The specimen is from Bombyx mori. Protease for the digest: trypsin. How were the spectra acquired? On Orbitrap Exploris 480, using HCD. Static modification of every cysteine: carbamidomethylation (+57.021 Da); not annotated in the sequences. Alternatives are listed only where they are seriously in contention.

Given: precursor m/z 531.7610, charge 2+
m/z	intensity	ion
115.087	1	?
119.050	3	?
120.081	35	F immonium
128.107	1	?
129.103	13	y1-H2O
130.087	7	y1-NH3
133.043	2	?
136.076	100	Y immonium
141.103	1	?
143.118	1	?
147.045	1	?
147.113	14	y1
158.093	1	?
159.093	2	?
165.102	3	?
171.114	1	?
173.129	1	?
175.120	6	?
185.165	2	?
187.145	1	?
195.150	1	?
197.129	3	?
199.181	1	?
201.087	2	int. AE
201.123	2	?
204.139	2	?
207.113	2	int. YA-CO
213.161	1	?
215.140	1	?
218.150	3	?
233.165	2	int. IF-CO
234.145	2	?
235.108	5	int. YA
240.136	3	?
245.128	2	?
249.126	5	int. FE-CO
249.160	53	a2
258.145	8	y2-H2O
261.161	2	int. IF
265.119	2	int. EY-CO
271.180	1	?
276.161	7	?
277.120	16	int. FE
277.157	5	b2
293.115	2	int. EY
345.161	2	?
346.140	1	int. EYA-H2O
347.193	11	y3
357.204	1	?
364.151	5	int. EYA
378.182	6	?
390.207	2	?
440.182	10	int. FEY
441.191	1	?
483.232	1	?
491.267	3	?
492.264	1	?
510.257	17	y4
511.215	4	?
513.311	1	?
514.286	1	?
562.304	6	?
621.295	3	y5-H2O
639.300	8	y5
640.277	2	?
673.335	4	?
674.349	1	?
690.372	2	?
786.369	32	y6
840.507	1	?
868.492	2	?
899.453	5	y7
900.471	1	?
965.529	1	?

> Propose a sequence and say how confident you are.
YIFEYAEK [near certain, 99%]